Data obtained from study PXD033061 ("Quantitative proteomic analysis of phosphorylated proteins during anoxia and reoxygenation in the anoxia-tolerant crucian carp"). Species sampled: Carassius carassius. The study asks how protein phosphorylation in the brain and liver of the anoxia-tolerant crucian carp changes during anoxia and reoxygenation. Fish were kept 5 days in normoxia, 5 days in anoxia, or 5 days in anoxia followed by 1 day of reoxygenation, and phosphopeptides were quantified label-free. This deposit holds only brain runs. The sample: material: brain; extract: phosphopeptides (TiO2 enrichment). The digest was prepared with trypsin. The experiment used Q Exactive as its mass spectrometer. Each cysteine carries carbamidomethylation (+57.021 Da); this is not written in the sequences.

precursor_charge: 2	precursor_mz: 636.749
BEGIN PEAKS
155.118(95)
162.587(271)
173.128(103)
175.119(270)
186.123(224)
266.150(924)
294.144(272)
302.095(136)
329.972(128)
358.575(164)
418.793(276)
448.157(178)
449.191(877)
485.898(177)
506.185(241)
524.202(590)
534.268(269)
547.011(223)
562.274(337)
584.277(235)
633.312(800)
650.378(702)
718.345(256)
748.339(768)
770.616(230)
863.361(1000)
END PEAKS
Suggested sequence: ES[+79.9663]IDDALNCR (confident, 99%)
Elemental formula: C46H78N15O23PS
Explained intensity: 43%
Bonds covered: 6 of 9
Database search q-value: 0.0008
Observed mass: 1271.483 Da
Labelled peaks: 863.361 y(7) | 449.191 y(3) | 633.312 y(5) | 748.339 y(6) | 562.274 y(4) | 175.119 y(1) | 302.095 internal-DDA